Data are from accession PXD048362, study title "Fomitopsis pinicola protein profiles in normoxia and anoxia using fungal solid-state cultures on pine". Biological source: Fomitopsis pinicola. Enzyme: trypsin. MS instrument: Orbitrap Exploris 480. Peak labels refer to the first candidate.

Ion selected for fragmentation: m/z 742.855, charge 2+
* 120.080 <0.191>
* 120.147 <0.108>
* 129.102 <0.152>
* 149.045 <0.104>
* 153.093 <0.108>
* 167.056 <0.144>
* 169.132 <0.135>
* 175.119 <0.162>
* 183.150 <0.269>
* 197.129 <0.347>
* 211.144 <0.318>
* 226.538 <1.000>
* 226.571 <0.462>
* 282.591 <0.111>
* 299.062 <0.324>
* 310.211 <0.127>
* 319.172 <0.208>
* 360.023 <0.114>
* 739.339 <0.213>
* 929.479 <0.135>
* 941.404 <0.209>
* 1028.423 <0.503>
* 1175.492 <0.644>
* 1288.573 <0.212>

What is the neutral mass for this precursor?
1483.695 Da, obtained as 2 × (m/z − 1.00728).

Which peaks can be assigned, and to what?
120.080 immonium F; 169.132 a2; 175.119 y1; 183.150 int(PL-CO); 197.129 b2; 211.144 int(PL); 310.211 b3; 319.172 y3; 739.339 y7; 941.404 y9; 1028.423 y10; 1175.492 y11; 1288.573 y12

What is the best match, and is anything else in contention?
VPLFSSDFASDGSR 99%